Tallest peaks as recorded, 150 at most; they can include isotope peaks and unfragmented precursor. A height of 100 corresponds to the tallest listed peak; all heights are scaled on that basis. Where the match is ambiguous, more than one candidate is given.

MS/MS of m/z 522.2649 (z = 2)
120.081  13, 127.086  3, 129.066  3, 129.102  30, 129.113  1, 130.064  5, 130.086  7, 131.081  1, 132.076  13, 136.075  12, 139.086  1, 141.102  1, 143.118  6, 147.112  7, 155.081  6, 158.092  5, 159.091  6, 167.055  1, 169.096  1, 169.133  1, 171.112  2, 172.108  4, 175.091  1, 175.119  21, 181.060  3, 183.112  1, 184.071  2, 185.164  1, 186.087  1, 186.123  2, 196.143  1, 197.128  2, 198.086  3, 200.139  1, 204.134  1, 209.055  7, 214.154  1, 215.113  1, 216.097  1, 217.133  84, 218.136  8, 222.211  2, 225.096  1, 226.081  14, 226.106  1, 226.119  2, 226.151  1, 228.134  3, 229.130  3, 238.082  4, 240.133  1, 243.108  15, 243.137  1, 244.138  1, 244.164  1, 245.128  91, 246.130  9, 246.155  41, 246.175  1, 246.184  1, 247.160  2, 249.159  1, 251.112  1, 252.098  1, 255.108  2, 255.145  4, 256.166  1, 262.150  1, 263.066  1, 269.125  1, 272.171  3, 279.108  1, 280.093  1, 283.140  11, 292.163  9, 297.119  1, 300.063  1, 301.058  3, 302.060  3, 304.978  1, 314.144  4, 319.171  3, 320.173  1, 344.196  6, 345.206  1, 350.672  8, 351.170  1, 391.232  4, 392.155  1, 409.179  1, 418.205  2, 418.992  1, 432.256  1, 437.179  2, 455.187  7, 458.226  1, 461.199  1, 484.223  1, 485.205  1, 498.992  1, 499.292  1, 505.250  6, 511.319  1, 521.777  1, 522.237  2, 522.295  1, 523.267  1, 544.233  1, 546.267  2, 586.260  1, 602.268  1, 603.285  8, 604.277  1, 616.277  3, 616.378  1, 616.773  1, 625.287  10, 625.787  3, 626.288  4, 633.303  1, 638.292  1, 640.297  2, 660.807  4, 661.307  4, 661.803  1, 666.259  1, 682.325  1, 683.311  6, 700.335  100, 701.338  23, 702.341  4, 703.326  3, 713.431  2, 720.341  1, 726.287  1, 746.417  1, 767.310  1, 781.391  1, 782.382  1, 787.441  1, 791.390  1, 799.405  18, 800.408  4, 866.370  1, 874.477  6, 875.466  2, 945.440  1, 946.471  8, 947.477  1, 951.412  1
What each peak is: Imm-F = 120.081, internal PG-CO = 127.086, Imm-R = 129.113, internal PG = 155.081, y(1)-NH3 = 158.092, internal VP-CO = 169.133, y(1) = 175.119, internal GQ = 186.087, internal VP = 197.128, a(2) = 217.133, a(2) M+1 = 218.136, y(2)-NH3 = 229.130, internal GQG = 243.108, b(2) = 245.128, b(2) M+1 = 246.130, y(2) = 246.155, y(2) M+1 = 247.160, internal PGQ = 283.140, b(3) = 344.196, y(7)^2+ = 350.672, y(7)^2+ M+1 = 351.170, y(4) = 418.205, internal PGQGD = 455.187, y(5) = 546.267, y(6)-NH3 = 586.260, y(6) = 603.285, y(7)-H2O = 682.325, y(7)-NH3 = 683.311, y(7) = 700.335, y(7) M+1 = 701.338, y(7) M+2 = 702.341, y(8)-H2O = 781.391, y(8)-NH3 = 782.382, y(8) = 799.405, y(8) M+1 = 800.408, y(9) = 946.471, y(9) M+1 = 947.477
Candidate: PFVPGQGDAR (near certain, 99%)
Mods: none; Elemental formula: C46H70N14O14; Theoretical neutral mass: 1042.5196 Da; Mass error: -4.2 ppm; Backbone bonds with an ion: 8 of 9; Source protein: R3H domain containing 1 (R3hdm1, E9Q9Q2); Location: 954-963; Taxon: Mus musculus; Measured neutral mass: 1042.515 Da; Order not fixed by the main ion series: G7-D8

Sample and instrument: Taxon: Mus musculus. Sample details: material: male germ cells; fraction: fraction 3. Proteins were digested with trypsin. The mass spectrometer used was Q Exactive HF, with HCD as the fragmentation method.